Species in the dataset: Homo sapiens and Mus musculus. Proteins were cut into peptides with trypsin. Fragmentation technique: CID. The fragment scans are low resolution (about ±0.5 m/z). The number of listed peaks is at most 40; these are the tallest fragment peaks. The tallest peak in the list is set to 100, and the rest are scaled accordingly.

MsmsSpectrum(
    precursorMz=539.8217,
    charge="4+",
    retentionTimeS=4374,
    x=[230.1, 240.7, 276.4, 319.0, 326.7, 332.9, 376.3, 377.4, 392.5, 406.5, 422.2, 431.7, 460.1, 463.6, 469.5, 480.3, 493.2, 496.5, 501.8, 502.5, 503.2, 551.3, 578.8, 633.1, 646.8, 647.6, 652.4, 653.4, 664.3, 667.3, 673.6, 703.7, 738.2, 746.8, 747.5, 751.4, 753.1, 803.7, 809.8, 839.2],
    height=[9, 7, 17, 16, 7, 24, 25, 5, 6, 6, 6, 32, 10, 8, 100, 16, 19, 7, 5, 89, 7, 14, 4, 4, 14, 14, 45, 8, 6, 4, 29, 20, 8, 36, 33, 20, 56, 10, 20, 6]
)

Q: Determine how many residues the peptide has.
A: It contains 14 residues.

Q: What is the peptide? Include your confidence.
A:
1. [TMT6plex]-LHALFSQEHLVIYK[TMT6plex] (confidence 99%)

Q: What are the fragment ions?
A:
b2++: 240.7
b3++: 276.4
y3++: 326.7
b4++: 332.9
y1: 376.3
y1 13C: 377.4
b9+++: 431.7
b10+++: 469.5
b2: 480.3
b11+++: 502.5
b3: 551.3
b9++: 646.8
y3: 652.4
y3 13C: 653.4
y9++: 673.6
b10++: 703.7
y10++: 746.8
y4: 751.4
b11++: 753.1
y11++: 803.7
b12++: 809.8
y12++: 839.2

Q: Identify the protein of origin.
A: ADP-ribose pyrophosphatase, mitochondrial (Nudt9, Q8BVU5, Mus musculus), residues 253 to 266.

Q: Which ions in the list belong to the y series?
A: y1, y3, y4, y9, y10, y11 and y12.

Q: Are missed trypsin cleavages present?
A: No site was missed.